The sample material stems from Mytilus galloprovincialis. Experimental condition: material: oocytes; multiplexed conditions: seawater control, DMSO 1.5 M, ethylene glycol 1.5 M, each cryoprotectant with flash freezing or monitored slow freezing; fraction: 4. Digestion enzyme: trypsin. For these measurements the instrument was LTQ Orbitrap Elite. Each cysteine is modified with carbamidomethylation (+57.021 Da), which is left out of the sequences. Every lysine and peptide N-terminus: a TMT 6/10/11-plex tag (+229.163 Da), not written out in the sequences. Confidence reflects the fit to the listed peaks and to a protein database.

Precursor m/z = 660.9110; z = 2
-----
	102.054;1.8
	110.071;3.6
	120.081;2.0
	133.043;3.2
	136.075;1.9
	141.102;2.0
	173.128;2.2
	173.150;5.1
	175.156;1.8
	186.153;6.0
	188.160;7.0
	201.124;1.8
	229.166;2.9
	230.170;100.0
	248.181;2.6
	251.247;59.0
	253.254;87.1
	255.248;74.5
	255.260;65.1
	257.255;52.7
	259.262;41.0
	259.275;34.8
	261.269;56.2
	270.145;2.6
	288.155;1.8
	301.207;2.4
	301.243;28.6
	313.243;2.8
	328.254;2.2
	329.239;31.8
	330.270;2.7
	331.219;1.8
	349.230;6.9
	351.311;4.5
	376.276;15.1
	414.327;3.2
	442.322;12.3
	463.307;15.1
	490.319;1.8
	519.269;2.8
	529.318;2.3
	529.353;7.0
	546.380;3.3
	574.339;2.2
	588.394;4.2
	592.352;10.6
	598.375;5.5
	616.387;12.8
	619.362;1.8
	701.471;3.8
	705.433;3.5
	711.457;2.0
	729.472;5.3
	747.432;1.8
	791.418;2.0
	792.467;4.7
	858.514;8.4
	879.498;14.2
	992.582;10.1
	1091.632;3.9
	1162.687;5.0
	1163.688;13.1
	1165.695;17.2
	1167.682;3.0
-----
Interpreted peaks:
230.170 → whole tag
329.239 → b1
301.243 → a1
376.276 → y1
463.307 → y2
879.498 → y6
616.387 → b4
442.322 → b2
592.352 → y3
992.582 → y7
858.514 → b6
529.353 → b3
598.375 → b4-18
729.472 → b5
792.467 → y5
588.394 → a4
701.471 → a5
705.433 → y4
414.327 → a2
270.145 → internal ISS-18
574.339 → y3-18
711.457 → b5-18
288.155 → internal ISS
102.054 → immonium E
Peptide: VISSIESK (99%)
Molecular formula: C53[13C]8H107N11[15N]2O18; Intensity explained: 34%; Bond coverage: 7 of 7; Taxon: Mytilus galloprovincialis; Order taken from the database: none